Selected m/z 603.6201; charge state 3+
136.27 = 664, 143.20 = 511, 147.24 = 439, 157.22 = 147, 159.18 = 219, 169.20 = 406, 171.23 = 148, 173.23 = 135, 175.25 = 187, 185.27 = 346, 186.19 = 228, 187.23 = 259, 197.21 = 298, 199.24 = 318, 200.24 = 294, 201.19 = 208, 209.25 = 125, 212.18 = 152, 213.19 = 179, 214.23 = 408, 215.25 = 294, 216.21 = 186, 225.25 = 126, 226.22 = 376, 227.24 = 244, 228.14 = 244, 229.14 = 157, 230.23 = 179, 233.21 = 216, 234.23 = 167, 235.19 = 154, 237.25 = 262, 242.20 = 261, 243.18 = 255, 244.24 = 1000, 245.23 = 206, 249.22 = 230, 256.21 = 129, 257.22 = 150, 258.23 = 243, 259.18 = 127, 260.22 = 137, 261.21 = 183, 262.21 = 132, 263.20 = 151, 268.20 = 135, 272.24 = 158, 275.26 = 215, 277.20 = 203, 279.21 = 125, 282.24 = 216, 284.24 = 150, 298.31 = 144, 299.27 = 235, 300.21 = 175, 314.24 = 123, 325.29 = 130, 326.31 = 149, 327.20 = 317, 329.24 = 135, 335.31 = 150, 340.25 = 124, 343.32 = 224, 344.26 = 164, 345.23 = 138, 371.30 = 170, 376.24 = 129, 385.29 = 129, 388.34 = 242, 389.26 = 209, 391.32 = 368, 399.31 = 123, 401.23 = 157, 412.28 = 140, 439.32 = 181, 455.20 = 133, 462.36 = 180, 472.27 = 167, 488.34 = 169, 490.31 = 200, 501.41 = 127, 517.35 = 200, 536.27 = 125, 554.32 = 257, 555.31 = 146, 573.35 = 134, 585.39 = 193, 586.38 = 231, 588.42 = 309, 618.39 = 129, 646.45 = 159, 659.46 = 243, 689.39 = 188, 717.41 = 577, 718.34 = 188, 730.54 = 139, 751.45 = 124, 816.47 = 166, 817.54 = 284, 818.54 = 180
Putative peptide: VHSDDYVNQYASSVPK, 99%
Modified residues: none
Formula: C79H117N21O28
Monoisotopic mass: 1807.8377 Da
Cleavages seen: 11 of 15
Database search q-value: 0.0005
Source protein: Ragulator complex protein LAMTOR1 (725789, A0A7M7FYP8)
Residues: 39-54
Order not shown by the fragments: V1-H2, S3-D4, N8-Q9
Interpreted peaks:
136.27 → immonium Y
147.24 → y1
209.25 → a2
226.22 → y2-H2O
237.25 → b2
244.24 → y2
325.29 → y3-H2O
326.31 → y3-NH3
343.32 → y3
439.32 → b4
517.35 → y5
536.27 → b5-H2O
554.32 → b5
588.42 → y6
717.41 → b6
718.34 → b6 iso1
751.45 → y7
816.47 → b7

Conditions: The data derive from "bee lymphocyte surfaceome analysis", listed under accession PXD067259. The sample originates from Apis mellifera. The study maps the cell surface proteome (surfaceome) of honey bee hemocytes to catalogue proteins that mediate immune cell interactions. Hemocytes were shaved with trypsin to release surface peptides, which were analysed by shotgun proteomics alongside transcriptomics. The sample: material: hemocytes; extract: cell-surface tryptic shaving peptides. Peptides were generated by digestion with trypsin. MS instrument: Orbitrap Exploris 240 | fragmentation: HCD. Fragment masses are of low resolution, good to about 0.5 m/z.